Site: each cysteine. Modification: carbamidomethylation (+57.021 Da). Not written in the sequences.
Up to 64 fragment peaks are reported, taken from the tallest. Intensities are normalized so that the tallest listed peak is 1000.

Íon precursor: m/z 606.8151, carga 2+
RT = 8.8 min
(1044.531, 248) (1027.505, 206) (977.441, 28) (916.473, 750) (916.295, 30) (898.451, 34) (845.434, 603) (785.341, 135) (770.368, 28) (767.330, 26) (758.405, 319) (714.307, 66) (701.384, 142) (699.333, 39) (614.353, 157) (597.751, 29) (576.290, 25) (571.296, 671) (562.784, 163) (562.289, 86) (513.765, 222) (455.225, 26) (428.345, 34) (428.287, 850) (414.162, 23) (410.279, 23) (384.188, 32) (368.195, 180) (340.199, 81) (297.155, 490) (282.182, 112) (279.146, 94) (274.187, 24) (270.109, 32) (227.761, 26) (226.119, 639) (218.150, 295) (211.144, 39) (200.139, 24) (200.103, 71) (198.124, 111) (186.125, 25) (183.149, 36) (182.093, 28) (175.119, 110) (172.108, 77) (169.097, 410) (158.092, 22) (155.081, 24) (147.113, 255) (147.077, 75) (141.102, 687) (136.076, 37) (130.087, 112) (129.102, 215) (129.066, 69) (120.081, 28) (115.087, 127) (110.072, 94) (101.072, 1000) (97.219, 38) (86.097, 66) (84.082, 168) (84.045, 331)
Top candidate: APQASGSGEPLAK (prob. 0.99)
PTMs: none; Formula: C51H85N15O19; Theoretical neutral mass: 1211.6146 Da; Intensity explained: 90%; Backbone bonds with an ion: 10 of 12; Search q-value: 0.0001; Protein: Alpha-2-macroglobulin (MXAN_0585, Q1DES0); Protein positions: 120-132; Protein's organism: Myxococcus xanthus; Observed mass: 1211.616 Da
Matched peaks:
101.072 Imm-Q
428.287 y4
916.473 y10
141.102 a2
571.296 y12^2
226.119 PQ internal
845.434 y9
297.155 b3
169.097 b2
84.045 Imm-E-H2O
758.405 y8
218.150 y2
147.113 y1
1044.531 y11
513.765 y11-H2O^2
129.102 y1-H2O
1027.505 y11-NH3
368.195 b4
84.082 Imm-K-NH3
562.784 y12-NH3^2
614.353 y6
701.384 y7
785.341 b9
282.182 PLA internal
130.087 y1-NH3
198.124 PQ-CO internal
279.146 b3-H2O
562.289 y12-H2O^2
340.199 a4
172.108 QA-CO internal
200.103 QA internal
86.097 Imm-L/I
211.144 PL internal
183.149 PL-CO internal
384.188 PQAS internal
767.330 b9-H2O
455.225 b5
200.139 y2-H2O
410.279 y4-H2O

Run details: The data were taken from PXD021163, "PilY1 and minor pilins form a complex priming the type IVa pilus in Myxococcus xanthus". The sample material stems from Myxococcus xanthus DK 1622. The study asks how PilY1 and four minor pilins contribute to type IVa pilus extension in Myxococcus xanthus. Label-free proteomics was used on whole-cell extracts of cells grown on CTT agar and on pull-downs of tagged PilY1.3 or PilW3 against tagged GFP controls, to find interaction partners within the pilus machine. The sample: strain: DK1622 derivative. Proteins were subjected to digestion with trypsin. Recorded on Q Exactive.